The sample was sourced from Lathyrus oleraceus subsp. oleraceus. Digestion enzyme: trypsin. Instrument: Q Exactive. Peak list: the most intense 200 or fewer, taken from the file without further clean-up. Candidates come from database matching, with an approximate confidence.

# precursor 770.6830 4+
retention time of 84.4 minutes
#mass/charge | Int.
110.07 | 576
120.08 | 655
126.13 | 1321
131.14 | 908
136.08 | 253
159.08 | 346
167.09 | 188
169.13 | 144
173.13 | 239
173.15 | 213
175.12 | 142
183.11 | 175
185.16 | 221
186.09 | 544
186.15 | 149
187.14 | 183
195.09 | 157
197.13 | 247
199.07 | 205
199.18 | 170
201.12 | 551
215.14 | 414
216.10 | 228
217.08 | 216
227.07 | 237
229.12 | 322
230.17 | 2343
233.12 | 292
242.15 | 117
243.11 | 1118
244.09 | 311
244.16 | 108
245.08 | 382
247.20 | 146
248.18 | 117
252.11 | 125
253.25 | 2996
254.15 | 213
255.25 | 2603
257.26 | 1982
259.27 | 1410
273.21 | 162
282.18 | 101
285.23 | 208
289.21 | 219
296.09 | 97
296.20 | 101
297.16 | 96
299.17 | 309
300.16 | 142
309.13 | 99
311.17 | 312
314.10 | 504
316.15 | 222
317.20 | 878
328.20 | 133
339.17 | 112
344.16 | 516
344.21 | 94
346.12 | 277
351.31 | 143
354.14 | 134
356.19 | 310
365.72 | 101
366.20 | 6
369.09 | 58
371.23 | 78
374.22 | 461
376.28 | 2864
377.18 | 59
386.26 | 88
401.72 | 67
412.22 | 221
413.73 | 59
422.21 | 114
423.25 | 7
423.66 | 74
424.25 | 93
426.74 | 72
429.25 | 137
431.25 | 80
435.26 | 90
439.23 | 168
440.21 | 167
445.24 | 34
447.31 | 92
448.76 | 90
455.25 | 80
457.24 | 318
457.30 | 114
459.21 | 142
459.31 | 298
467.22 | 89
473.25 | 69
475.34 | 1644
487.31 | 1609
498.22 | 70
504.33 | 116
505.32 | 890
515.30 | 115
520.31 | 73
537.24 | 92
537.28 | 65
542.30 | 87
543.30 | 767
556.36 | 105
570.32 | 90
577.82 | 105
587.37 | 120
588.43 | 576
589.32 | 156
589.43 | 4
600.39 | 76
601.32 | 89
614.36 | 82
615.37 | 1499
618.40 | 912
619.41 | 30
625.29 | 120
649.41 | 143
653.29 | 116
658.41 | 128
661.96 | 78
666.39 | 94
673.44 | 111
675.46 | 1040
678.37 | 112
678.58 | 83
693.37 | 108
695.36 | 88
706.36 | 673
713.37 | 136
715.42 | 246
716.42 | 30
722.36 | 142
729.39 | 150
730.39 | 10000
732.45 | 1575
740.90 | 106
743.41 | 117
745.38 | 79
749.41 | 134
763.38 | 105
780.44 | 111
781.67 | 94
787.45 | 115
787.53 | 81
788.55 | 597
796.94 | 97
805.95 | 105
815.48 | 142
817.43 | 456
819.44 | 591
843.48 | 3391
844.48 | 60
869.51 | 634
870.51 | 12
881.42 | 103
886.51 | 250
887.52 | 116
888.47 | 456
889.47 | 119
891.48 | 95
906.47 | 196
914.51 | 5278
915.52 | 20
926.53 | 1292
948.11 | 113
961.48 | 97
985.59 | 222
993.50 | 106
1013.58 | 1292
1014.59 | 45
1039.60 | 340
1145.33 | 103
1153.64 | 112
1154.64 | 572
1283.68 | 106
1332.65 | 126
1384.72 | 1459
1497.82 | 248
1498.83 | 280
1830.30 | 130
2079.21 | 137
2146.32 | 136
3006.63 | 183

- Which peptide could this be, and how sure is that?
  (tmt)-SGLQDLAVLTGGQLITEDLGHNLEK(tmt) (99%)

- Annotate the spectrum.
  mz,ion
110.07,H immonium
126.13,tag reporter
131.14,tag reporter
159.08,int(TG)
167.09,int(GH-CO)
186.09,int(GQ)
187.14,int(LT-CO)
195.09,int(GH)
197.13,int(LT-H2O)
201.12,int(DL-CO)
215.14,int(LT)
216.10,int(TGG)
217.08,int(ED-CO)
227.07,int(ED-H2O)
229.12,int(DL)
230.17,whole tag
242.15,int(LQ)
243.11,int(GGQ)
244.09,int(QD)
244.16,y2-H2O 2+
245.08,int(ED)
252.11,int(HN)
289.21,a1
299.17,int(GLQ)
300.16,int(DLA)
309.13,int(GHN)
317.20,b1
344.16,int(TGGQ)
346.12,int(TED)
356.19,int(GGQL)
371.23,int(VLTG)
374.22,b2
376.28,y1
422.21,int(LGHN)
426.74,y5-NH3 2+
435.26,y5 2+
455.25,y6-NH3 2+
459.21,int(ITED)
459.31,a3
487.31,b3
505.32,y2
520.31,y7 2+
577.82,y8 2+
587.37,a4
600.39,y3-H2O
615.37,b4
618.40,y3
619.41,y3 isotope
713.37,b5-NH3
715.42,y4-NH3
716.42,y4-NH3 isotope
730.39,b5
732.45,y4
749.41,y11 2+
796.94,y12-H2O 2+
805.95,y12 2+
815.48,a6
843.48,b6
844.48,b6 isotope
869.51,y5
870.51,y5 isotope
886.51,a7
887.52,a7 isotope
914.51,b7
915.52,b7 isotope
926.53,y6
985.59,a8
1013.58,b8
1014.59,b8 isotope
1039.60,y7
1154.64,y8
1283.68,y9
1384.72,y10
1497.82,y11
1498.83,y11 isotope

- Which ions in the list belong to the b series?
  b1, b2, b3, b4, b5, b6, b7 and b8.

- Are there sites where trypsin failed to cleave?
  No.

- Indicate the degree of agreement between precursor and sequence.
  m/z calculated: 770.6814. Resulting error: +2.0 ppm.

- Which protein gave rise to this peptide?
  Chaperonin CPN60-2, mitochondrial (KIW84_064624, A0A9D5ABC0, Pisum sativum), residues 318 to 342.